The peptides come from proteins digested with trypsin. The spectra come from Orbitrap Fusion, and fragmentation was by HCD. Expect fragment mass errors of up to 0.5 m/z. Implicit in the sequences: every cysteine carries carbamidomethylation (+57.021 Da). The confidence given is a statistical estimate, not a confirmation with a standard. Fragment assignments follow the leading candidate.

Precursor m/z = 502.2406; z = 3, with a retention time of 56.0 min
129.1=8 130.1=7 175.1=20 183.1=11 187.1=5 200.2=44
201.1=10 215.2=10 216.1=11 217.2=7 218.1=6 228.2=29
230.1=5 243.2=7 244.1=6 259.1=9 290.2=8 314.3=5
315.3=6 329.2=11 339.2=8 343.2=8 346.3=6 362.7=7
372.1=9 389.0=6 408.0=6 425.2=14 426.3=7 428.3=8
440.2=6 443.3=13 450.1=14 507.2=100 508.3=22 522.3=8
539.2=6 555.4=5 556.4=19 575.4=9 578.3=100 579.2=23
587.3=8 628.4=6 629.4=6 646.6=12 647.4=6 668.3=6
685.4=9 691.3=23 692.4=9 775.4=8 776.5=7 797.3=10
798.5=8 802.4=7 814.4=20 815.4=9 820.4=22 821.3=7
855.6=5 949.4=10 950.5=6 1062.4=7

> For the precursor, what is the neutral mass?
Applying (m/z − 1.00728) × 3 yields 1503.700 Da.

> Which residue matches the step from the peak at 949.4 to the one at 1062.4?
The residue mass of leucine or isoleucine (L/I) is 113.1, which matches the gap of 113.0.

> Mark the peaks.
y1 175.1, y2 290.2, y3 450.1, y4 507.2, y5 578.3, y6 691.3, y6^2 346.3, y7 820.4, y8 949.4, y9 1062.4, b2 228.2, b3 315.3, b4 443.3, b5 556.4, b6 685.4, b6^2 343.2, b7 814.4, b7^2 408.0, y7-18 802.4, b4-18 425.2, b5-17 539.2, b6-17 668.3, b7-17 797.3, a2 200.2, y4 iso1 508.3, y5 iso1 579.2, y6 iso1 692.4, b7 iso1 815.4, y7 iso1 821.3, y8 iso1 950.5

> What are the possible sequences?
NLSQIEELAGCDR (0.99)

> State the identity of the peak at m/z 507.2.
The peak at m/z 507.2 belongs to y4, i.e. the last 4 residues (GCDR), charge 1+.